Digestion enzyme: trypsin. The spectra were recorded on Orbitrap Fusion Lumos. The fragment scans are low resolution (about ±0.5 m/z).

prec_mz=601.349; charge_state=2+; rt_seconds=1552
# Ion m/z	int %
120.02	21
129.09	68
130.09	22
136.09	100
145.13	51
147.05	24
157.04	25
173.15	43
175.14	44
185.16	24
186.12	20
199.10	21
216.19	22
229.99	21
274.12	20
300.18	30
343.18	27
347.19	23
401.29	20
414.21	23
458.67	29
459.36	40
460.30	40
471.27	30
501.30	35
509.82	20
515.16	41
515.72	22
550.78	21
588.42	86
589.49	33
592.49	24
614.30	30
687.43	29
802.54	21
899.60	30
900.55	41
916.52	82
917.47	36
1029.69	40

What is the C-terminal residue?
Arginine, R.

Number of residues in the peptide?
11 residues long.

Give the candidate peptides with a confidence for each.
TAIDNVKLTAR - 99%

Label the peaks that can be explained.
145.13	a2
157.04	y1-H2O
173.15	b2
175.14	y1
347.19	y3
401.29	b4 or y7 2+
458.67	y8 2+
460.30	y4
515.16	b5
550.78	y10 2+
588.42	y5
589.49	y5 isotope
592.49	precursor-H2O 2+
614.30	b6
687.43	y6
916.52	y8
917.47	y8 isotope
1029.69	y9